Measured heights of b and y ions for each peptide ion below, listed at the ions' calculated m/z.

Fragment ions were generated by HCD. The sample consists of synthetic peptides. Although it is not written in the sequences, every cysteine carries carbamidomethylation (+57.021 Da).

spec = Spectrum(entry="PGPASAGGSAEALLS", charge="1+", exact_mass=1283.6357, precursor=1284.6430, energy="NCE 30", peaks=[(155.081,8,"b2"),(252.134,9,"b3"),(323.171,48,"b4"),(410.203,21,"b5"),(481.241,29,"b6"),(538.262,11,"b7"),(595.283,19,"b8"),(682.315,27,"b9"),(753.353,33,"b10"),(882.395,80,"b11"),(953.432,88,"b12"),(1066.516,100,"b13"),(1130.569,19,"y13"),(1179.600,65,"b14"),(1187.590,8,"y14")])

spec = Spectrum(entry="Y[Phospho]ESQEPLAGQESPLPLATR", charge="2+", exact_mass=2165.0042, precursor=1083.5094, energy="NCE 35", peaks=[(175.119,13,"y1"),(276.167,14,"y2"),(347.204,15,"y3"),(373.080,43,"b2"),(460.112,10,"b3"),(460.288,2,"y4"),(557.341,74,"y5"),(588.170,7,"b4"),(670.425,2,"y6"),(717.213,14,"b5"),(725.407,11,"y14^2"),(767.477,52,"y7"),(854.509,58,"y8"),(927.350,2,"b7"),(983.552,29,"y9"),(998.387,5,"b8"),(1111.611,14,"y10"),(1168.632,92,"y11"),(1239.669,62,"y12"),(1352.753,9,"y13"),(1449.806,100,"y14"),(1578.849,10,"y15")])

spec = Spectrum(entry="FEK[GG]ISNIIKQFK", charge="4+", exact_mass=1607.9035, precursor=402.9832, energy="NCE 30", peaks=[(147.113,22,"y1"),(260.132,6,"b3^2"),(275.671,5,"y4^2"),(277.118,33,"b2"),(294.181,20,"y2"),(332.213,13,"y5^2"),(388.755,13,"y6^2"),(422.240,31,"y3"),(444.938,6,"y10^3"),(445.777,21,"y7^2"),(489.293,100,"y8^2"),(519.256,10,"b3"),(545.835,49,"y9^2"),(550.335,83,"y4"),(663.419,79,"y5"),(719.372,8,"b5"),(776.503,23,"y6"),(890.546,5,"y7"),(977.578,25,"y8"),(1090.662,4,"y9")])

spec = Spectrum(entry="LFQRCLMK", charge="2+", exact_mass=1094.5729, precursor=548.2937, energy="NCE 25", peaks=[(147.113,72,"y1"),(278.153,24,"y2"),(409.721,26,"b6^2"),(418.217,12,"y6^2"),(491.752,40,"y7^2"),(818.434,57,"b6"),(835.428,33,"y6"),(949.475,100,"b7")])

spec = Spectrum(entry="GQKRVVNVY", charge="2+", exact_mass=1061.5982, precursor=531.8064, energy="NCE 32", peaks=[(182.081,42,"y1"),(186.087,13,"b2"),(281.150,26,"y2"),(334.714,10,"b6^2"),(391.735,34,"b7^2"),(395.193,2,"y3"),(439.266,3,"y7^2"),(441.269,49,"b8^2"),(470.283,11,"b4"),(503.296,2,"y8^2"),(569.352,16,"b5"),(668.420,50,"b6"),(749.430,13,"y6"),(782.463,100,"b7"),(877.525,22,"y7"),(881.532,24,"b8")])

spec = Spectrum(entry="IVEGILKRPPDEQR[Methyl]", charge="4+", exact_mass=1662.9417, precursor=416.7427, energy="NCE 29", peaks=[(189.135,11,"y1"),(213.160,5,"b2"),(317.193,8,"y2"),(378.188,4,"y6^2"),(384.888,7,"y9^3"),(399.224,3,"b4"),(422.582,4,"y10^3"),(441.589,31,"y11^3"),(446.236,11,"y3"),(456.238,12,"y7^2"),(484.604,28,"y12^3"),(517.626,45,"y13^3"),(520.286,37,"y8^2"),(576.828,70,"y9^2"),(633.370,11,"y10^2"),(658.315,3,"y5"),(661.881,100,"y11^2"),(726.402,42,"y12^2"),(755.368,9,"y6")])

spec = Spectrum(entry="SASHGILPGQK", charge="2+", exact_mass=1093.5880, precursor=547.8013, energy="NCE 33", peaks=[(147.113,86,"y1"),(159.076,36,"b2"),(275.171,7,"y2"),(332.193,14,"y3"),(383.167,18,"b4"),(425.251,65,"y8^2"),(429.246,100,"y4"),(440.189,25,"b5"),(468.767,45,"y9^2"),(504.285,12,"y10^2"),(542.330,31,"y5"),(553.273,55,"b6"),(655.414,15,"y6"),(666.357,75,"b7"),(712.435,58,"y7"),(849.494,8,"y8"),(936.526,11,"y9")])

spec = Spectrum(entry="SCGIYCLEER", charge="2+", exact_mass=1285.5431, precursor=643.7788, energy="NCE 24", peaks=[(175.119,5,"y1"),(248.070,40,"b2"),(304.162,6,"y2"),(305.091,40,"b3"),(418.175,24,"b4"),(433.204,6,"y3"),(435.195,3,"y6^2"),(520.247,1,"y8^2"),(546.288,7,"y4"),(581.239,5,"b5"),(600.263,11,"y9^2"),(706.319,28,"y5"),(741.269,2,"b6"),(854.354,1,"b7"),(869.382,100,"y6"),(982.466,13,"y7"),(1039.488,85,"y8")])

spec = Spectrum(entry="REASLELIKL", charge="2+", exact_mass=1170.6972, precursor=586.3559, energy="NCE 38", peaks=[(260.197,28,"y2"),(373.281,2,"y3"),(444.220,4,"b4"),(557.304,13,"b5"),(686.347,100,"b6"),(799.431,66,"b7"),(912.515,23,"b8"),(1040.610,1,"b9")])

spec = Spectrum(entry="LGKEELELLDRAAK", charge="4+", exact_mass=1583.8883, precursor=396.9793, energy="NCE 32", peaks=[(147.113,37,"y1"),(171.113,20,"b2"),(218.150,9,"y2"),(223.148,13,"y4^2"),(280.661,9,"y5^2"),(289.187,7,"y3"),(337.203,37,"y6^2"),(393.745,39,"y7^2"),(428.250,18,"b4"),(445.288,30,"y4"),(458.267,14,"y8^2"),(491.275,21,"y13^3"),(514.809,23,"y9^2"),(557.293,37,"b5"),(560.315,84,"y5"),(579.330,16,"y10^2"),(643.851,41,"y11^2"),(670.377,11,"b6"),(673.399,100,"y6"),(786.483,52,"y7"),(799.420,11,"b7"),(915.526,21,"y8"),(1028.610,9,"y9")])

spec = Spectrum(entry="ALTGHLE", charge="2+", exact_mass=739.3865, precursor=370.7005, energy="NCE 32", peaks=[(148.060,31,"y1"),(185.128,37,"b2"),(261.145,14,"y2"),(398.203,77,"y3"),(455.225,29,"y4"),(556.273,100,"y5"),(669.357,6,"y6")])

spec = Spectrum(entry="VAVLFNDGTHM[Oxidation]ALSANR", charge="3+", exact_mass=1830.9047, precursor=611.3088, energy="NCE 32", peaks=[(171.113,85,"b2"),(175.119,10,"y1"),(270.181,40,"b3"),(289.162,6,"y2"),(360.199,8,"y3"),(383.265,3,"b4"),(447.231,26,"y4"),(458.227,14,"y8^2"),(508.751,2,"y9^2"),(537.261,27,"y10^2"),(560.315,15,"y5"),(594.775,18,"y11^2"),(631.352,28,"y6"),(651.796,39,"y12^2"),(725.331,100,"y13^2"),(778.388,16,"y7"),(781.873,55,"y14^2"),(831.407,23,"y15^2"),(866.925,9,"y16^2"),(915.447,13,"y8"),(1016.494,2,"y9"),(1073.516,10,"y10"),(1188.543,6,"y11"),(1302.586,7,"y12"),(1449.654,3,"y13")])